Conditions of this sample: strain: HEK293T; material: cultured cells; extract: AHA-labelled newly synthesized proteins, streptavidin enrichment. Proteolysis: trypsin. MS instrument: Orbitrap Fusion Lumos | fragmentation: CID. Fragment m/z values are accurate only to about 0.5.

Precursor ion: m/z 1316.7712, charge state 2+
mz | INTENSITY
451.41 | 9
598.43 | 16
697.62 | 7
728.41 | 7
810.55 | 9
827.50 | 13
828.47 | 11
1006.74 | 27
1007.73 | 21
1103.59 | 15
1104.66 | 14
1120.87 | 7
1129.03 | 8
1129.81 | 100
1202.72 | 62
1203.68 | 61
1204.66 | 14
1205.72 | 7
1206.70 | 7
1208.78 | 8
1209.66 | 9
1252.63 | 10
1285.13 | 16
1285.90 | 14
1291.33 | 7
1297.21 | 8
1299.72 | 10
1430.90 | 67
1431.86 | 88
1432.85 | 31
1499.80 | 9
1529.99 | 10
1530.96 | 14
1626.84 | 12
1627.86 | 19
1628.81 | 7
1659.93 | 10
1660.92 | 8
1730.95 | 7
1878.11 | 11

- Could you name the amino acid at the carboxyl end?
  K = lysine.

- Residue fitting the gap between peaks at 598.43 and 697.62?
  The residue matching the gap of 99.19 is valine (V), residue mass 99.07.

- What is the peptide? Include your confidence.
  #1 (+304.21)-APPSVFAEVPQAQPVLVFK(+304.21)	firm

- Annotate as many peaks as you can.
  y(10) at 1430.90, b(9) at 1202.72, y(6) at 1006.74, y(6) 13C at 1007.73, y(2) at 598.43, b(8) at 1103.59, b(13) at 1626.84, y(11) at 1529.99, b(10) at 1299.72, y(1) at 451.41, y(4) at 810.55, y(3) at 697.62, a(5) at 728.41